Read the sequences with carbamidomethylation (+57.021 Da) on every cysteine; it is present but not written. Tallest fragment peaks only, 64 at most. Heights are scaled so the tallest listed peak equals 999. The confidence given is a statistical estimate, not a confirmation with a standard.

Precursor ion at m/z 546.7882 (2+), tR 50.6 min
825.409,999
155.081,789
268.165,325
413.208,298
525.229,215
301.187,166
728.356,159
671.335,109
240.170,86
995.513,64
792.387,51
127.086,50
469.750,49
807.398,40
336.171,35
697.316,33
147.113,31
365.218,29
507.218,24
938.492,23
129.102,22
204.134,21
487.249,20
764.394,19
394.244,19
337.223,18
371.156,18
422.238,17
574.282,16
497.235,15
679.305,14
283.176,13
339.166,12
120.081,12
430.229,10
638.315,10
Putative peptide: PGLPGPSGEPGK
Confidence: 99%
Modified residues: none | Formula: C48H77N13O16 | Calculated monoisotopic mass: 1091.5611 Da | Share of listed intensity explained: 97% | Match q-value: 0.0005 | Specificity: one end was not made by the enzyme | Residues whose order the peaks leave open: none
Labelled peaks:
825.409,999 [y9+]
155.081,789 [b2+]
268.165,325 [b3+]
413.208,298 [y9++]
525.229,215 [internal PGPSGE]
301.187,166 [y3+]
728.356,159 [y8+]
671.335,109 [y7+]
240.170,86 [a3+]
995.513,64 [y11+]
792.387,51 [b9+]
127.086,50 [a2+]
469.750,49 [y10++]
807.398,40 [y9-H2O+]
336.171,35 [y7++]
697.316,33 [unassigned]
147.113,31 [y1+]
365.218,29 [b4+]
507.218,24 [unassigned]
938.492,23 [y10+]
129.102,22 [y1-H2O+]
204.134,21 [y2+]
487.249,20 [y5+]
764.394,19 [a9+]
394.244,19 [a5+]
337.223,18 [a4+]
371.156,18 [internal PSGE]
422.238,17 [b5+]
574.282,16 [y6+]
497.235,15 [unassigned]
679.305,14 [unassigned]
283.176,13 [y3-H2O+]
339.166,12 [internal PGPS]
120.081,12 [unassigned]
430.229,10 [y4+]
638.315,10 [unassigned]

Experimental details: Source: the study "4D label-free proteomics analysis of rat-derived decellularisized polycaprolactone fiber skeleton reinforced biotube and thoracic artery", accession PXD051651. The sample originates from Rattus norvegicus. Recorded for this sample: material: decellularized polycaprolactone fiber reinforced biotube. Proteins were proteolysed with trypsin. Acquisition: HCD on Orbitrap Fusion.